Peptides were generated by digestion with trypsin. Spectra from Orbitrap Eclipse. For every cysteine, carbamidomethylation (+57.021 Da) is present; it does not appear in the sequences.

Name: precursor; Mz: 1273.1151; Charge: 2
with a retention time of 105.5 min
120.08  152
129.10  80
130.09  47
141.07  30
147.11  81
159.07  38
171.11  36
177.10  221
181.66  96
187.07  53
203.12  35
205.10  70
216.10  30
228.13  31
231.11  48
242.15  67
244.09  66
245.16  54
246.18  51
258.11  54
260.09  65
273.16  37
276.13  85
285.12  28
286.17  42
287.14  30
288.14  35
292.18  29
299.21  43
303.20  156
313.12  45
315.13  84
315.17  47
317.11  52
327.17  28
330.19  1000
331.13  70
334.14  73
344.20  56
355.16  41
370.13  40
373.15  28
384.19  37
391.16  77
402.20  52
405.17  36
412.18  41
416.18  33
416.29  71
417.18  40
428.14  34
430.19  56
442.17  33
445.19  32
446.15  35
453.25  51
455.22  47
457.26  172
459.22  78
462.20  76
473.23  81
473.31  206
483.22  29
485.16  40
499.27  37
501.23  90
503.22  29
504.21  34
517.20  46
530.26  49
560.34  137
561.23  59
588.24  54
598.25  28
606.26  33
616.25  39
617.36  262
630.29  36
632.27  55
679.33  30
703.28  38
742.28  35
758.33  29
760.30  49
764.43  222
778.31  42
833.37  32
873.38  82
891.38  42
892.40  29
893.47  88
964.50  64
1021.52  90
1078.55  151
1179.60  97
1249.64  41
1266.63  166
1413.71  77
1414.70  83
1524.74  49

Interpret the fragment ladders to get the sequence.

At charge 2+, a precursor m/z of 1273.1151 gives a neutral mass of 2544.216 Da.

The y series goes from the C-terminus, and its starting value is water plus a proton (19.018):
y1 147.11: +128.09 = K
y2 246.18: +99.07 = V
y3 303.20: +57.02 = G
y4 416.29: +113.09 = L/I
y5 473.31: +57.02 = G
y6 560.34: +87.03 = S
y7 617.36: +57.02 = G
y8 764.43: +147.07 = F
y9 893.47: +129.04 = E
y10 964.50: +71.03 = A
y11 1021.52: +57.02 = G
y12 1078.55: +57.03 = G
y13 1179.60: +101.05 = T
y14 1266.63: +87.03 = S
y15 1413.71: +147.08 = F
Subtract the last y ion from the whole peptide (MH+): 1131.51 = a stretch of undetermined residues

Stepping through the b ions from the N-terminus, beginning from a proton (1.007):
b2 205.10: +204.09 = a mass that would fit F + G
b3 276.13: +71.03 = A
b4 391.16: +115.03 = D
b5 462.20: +71.04 = A
b ion 891.38: +429.18 = a stretch of undetermined residues

Given the precursor mass, the b ion at 891.38 and the y ion at 1413.71 break bonds that are 241.14 apart: a mass that would fit L/I + Q

Together the steps give (204.09 Da)ADA(429.18 Da)(241.14 Da)FSTGGAEFGSGLGVK, with each open stretch written as its mass. Leu and Ile weigh the same, so both are written L.

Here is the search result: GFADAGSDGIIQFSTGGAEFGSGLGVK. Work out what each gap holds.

- GF: calculated 204.090, observed 204.09
- GSDGI: calculated 429.186, observed 429.18
- IQ: calculated 241.143, observed 241.14
Peptide mass: 2544.213 Da (calculated).

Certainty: 0.99
Fragment assignments: F immonium (120.08) | y1-H2O (129.10) | y1-NH3 (130.09) | internal TG-H2O (141.07) | y1 (147.11) | internal TG (159.07) | internal GI (171.11) | a2 (177.10) | internal AD (187.07) | b2 (205.10) | internal AGS (216.10) | internal GLG (228.13) | internal IQ (242.15) | internal DAG (244.09) | y2 (246.18) | internal ADA (258.11) | internal GSD (260.09) | b3 (276.13) | internal TGGA (287.14) | y3 (303.20) | internal ADAG (315.13) | internal GSGL (315.17) | internal GSDG (317.11) | internal DAGS (331.13) | internal FAD (334.14) | b4-H2O (373.15) | b4 (391.16) | internal FADA (405.17) | y4 (416.29) | b5 (462.20) | y5 (473.31) | y6 (560.34) | b7-H2O (588.24) | y7 (617.36) | b8-H2O (703.28) | y8 (764.43) | b10-H2O (873.38) | b10 (891.38) | y9 (893.47) | y10 (964.50) | y11 (1021.52) | y12 (1078.55) | y13 (1179.60) | y14 (1266.63) | y15 (1413.71) | y15 13C (1414.70) | y16-NH3 (1524.74)